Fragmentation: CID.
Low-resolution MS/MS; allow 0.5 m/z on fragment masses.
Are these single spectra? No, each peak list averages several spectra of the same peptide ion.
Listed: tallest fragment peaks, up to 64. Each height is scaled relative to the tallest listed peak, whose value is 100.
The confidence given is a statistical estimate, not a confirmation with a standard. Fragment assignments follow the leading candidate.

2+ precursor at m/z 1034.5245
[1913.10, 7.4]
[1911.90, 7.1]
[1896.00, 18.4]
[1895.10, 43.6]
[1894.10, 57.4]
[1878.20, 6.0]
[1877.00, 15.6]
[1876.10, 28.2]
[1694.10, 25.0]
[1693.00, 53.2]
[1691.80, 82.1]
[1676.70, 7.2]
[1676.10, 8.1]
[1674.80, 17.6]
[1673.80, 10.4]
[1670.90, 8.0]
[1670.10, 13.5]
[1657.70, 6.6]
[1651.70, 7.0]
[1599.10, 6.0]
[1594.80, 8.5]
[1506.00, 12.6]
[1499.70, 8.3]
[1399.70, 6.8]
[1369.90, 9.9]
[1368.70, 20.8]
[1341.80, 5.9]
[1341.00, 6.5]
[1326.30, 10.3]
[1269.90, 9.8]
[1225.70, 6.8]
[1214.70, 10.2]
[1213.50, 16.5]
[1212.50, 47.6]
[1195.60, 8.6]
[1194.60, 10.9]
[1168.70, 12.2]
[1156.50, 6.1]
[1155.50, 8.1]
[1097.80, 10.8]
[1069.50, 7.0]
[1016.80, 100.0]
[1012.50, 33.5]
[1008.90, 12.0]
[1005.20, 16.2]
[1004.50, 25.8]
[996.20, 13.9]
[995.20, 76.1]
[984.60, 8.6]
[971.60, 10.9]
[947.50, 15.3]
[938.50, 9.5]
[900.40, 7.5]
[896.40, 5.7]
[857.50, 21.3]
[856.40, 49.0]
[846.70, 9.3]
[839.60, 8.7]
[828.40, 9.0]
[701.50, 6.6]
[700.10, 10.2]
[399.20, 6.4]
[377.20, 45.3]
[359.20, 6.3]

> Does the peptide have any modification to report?
None to report.

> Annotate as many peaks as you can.
ion	m/z
y3-H2O	359.20
y3	377.20
b3	399.20
y14^2+ or y6	700.10
a8	828.40
b8-NH3	839.60
b17^2+	846.70
b8	856.40
b8 isotope	857.50
b9-NH3	896.40
y8	900.40
b19^2+ or y19-H2O^2+	947.50
y9	971.60
b10	984.60
a11	1069.50
b11	1097.80
y11	1155.50
y11 isotope	1156.50
b12	1168.70
y12-H2O	1194.60
y12-H2O isotope	1195.60
y12	1212.50
y12 isotope	1213.50
b13	1269.90
b14	1368.70
y15	1499.70
b15	1506.00
y17-H2O	1651.70
b17-H2O	1673.80
b17-NH3	1674.80
b17	1691.80
b17 isotope	1693.00
b19-H2O	1876.10
b19	1894.10
b19 isotope	1895.10
y19	1911.90
y19 isotope	1913.10

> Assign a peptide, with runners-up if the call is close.
RIEAVTGEGAIATVHADSDR, probability 99%